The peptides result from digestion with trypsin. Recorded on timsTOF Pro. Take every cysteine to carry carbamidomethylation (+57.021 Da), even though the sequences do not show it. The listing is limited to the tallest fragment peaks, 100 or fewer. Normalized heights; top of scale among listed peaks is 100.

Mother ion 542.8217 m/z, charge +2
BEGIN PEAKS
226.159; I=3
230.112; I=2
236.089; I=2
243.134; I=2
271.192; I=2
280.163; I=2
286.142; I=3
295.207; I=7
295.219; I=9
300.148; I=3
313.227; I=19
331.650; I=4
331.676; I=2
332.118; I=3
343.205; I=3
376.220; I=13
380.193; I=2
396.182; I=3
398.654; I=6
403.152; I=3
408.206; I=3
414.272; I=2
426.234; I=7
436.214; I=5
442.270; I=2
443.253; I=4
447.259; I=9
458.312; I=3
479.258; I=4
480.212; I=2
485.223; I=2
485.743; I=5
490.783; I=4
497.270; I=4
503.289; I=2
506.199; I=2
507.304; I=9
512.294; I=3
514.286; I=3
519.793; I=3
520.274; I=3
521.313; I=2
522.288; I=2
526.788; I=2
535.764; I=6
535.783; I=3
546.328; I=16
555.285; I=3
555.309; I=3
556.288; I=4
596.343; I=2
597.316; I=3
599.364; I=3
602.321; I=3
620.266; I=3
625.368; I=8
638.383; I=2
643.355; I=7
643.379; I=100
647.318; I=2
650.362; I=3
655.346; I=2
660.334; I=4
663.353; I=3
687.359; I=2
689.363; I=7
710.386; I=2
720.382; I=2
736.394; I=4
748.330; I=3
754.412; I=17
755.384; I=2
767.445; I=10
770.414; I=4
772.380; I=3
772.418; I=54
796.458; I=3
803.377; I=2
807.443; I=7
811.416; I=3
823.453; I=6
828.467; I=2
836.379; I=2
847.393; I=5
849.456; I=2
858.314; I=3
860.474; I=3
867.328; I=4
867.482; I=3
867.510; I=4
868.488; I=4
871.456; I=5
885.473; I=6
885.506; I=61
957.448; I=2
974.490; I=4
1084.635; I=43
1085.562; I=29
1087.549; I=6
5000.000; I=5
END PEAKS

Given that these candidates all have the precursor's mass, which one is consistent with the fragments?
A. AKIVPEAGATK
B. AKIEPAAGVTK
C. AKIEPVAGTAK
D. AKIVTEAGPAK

AKIEPVAGTAK, choice C. A count of matched b and y ions gives 8 for A, 8 for B, 12 for C and 6 for D.

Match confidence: almost certain
Peak labels: 376.220 y4, 447.259 y5, 546.328 y6, 643.379 y7, 772.418 y8, 885.506 y9, 443.253 y9(2+), 507.304 y10(2+), 313.227 b3, 442.270 b4, 638.383 b6, 867.482 b9, 625.368 y7-H2O, 754.412 y8-H2O, 755.384 y8-NH3, 868.488 y9-NH3, 521.313 b5-H2O, 522.288 b5-NH3, 414.272 a4, 1084.635 p, 230.112 int. AGT, 243.134 int. IE, 426.234 int. PVAGT, 497.270 int. PVAGTA